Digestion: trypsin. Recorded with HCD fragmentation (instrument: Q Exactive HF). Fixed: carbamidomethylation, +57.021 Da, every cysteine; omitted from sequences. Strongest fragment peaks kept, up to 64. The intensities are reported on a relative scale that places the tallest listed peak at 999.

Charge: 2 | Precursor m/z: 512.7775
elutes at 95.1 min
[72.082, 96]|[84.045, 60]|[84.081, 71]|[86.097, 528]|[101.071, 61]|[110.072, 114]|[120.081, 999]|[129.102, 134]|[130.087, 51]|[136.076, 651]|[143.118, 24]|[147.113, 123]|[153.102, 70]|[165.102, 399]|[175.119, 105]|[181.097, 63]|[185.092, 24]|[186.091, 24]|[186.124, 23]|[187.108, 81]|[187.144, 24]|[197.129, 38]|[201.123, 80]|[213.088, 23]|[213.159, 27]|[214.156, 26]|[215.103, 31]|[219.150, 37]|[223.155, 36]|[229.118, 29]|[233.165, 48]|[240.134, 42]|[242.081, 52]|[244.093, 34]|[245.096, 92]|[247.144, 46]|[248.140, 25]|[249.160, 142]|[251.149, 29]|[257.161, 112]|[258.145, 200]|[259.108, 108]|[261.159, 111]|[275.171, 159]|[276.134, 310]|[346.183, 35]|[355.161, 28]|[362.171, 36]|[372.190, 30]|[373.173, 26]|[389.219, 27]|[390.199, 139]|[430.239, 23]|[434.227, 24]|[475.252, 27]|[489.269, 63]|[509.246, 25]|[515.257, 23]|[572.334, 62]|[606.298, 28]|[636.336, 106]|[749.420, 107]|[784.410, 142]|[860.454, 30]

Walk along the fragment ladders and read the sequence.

The precursor at m/z 512.7775, charge 2+, has a neutral mass of 1023.540 Da.

y ions: C-terminus first, starting mass water plus a proton (19.018):
y1 147.113: +128.095 = K
y2 275.171: +128.058 = Q
y3 390.199: +115.028 = D
y4 489.269: +99.070 = V
y5 636.336: +147.067 = F
y6 749.420: +113.084 = L/I
Spacing between the final y ion and MH+: 275.13 = maybe F + Q, or K + M(+15.99); order not shown

b series | from N-terminus | start H+ (1.007):
b2 276.134: +275.127 = maybe F + Q, or K + M(+15.99); order not shown
b3 389.219: +113.085 = L/I

Reading, N- to C-terminus: <gap 275.127>LFVDQK (unresolved stretches are given as masses). Read L as L or I.

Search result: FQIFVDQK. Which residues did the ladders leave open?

275.127: FQ, 275.127 by calculation
Total: 1023.539 Da calculated, 1023.540 Da from the precursor.

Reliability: 99%
Peak identities: y1 = 147.113, y2 = 275.171, y3 = 390.199, y4 = 489.269, y5 = 636.336, y6 = 749.420, b2 = 276.134, b3 = 389.219, y1-H2O = 129.102, y1-NH3 = 130.087, y2-H2O = 257.161, y2-NH3 = 258.145, y3-NH3 = 373.173, y7-NH3 = 860.454, y7-H2O++ = 430.239, b2-NH3 = 259.108, b3-NH3 = 372.190, a2 = 248.140, int VD-CO = 187.108, int VD = 215.103, int FV-CO = 219.150, int IF-CO = 233.165, int DQ = 244.093, int FV = 247.144, int IF = 261.159, int FVD = 362.171, int IFVD = 475.252, imm. V = 72.082, imm. Q-NH3 = 84.045, imm. K-NH3 = 84.081, imm. L/I = 86.097, imm. Q = 101.071, imm. F = 120.081